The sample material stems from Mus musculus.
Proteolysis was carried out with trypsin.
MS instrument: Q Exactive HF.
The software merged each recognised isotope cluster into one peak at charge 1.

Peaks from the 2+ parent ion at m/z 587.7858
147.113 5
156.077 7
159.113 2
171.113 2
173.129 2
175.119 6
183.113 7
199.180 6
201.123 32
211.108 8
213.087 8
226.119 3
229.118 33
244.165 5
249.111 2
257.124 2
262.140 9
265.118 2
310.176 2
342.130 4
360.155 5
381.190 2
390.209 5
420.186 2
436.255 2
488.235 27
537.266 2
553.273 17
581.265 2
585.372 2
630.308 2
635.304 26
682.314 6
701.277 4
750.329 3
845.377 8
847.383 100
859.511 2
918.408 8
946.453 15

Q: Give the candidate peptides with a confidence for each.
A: EVVPDFPEDK
Match confidence: 0.99

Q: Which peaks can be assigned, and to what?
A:
ion	m/z
y1 +K	147.113
y2 +D	262.140
y4 +PE	488.235
y5 +F	635.304
y6 +D	750.329
y7 +P	847.383
y8 +V	946.453
b2 +EV	229.118
b2-H2O	211.108
b3-H2O	310.176
a2	201.123
int PD	213.087
int PED	342.130
int PDF	360.155
int PDFPED	701.277

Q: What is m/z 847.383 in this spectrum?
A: The ion y7 gives the peak at m/z 847.383; it corresponds to the last 7 residues (PDFPEDK), charge 1+.